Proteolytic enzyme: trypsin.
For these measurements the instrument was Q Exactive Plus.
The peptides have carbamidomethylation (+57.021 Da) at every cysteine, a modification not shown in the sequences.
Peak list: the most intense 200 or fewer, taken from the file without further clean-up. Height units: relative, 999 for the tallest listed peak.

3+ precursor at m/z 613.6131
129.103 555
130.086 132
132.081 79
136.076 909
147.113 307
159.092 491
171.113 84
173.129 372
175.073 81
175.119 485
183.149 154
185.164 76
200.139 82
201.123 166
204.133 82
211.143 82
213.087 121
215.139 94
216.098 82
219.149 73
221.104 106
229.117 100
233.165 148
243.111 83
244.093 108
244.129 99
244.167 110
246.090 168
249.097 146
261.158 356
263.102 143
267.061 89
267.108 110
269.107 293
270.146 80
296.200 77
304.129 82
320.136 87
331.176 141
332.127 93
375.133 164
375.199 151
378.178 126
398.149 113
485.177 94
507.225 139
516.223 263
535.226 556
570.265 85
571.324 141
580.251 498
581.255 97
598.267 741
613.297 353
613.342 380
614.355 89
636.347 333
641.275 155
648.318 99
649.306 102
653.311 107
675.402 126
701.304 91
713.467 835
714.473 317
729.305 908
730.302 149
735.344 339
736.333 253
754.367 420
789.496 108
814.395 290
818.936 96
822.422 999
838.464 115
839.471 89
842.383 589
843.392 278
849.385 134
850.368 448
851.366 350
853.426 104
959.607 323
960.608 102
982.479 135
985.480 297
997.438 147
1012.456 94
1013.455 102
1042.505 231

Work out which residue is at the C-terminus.
Lysine [K].

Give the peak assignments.
y1 +K at 147.113 | y2 +N at 261.158 | y3 +N at 375.199 | y4 +C at 535.226 | y5 +I at 648.318 | y6 +S at 735.344 | y7 +D at 850.368 | y8 +F at 997.438 | b2 +MH at 269.107 | b3 +E at 398.149 | b4 +S at 485.177 | b5 +L at 598.267 | b6 +M at 729.305 | b7 +L at 842.383 | y1-H2O at 129.103 | y1-NH3 at 130.086 | y2-NH3 at 244.129 | b5-H2O at 580.251 | a7 at 814.395 | MLFD internal at 507.225 | b5-H2O+i at 581.255 | b6+i at 730.302 | b7+i at 843.392 | y7+i at 851.366

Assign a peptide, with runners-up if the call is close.
MHESLMLFDSICNNK
Reliability: confident

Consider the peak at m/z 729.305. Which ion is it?
m/z 729.305: b6, the first 6 residues (MHESLM), charge 1+.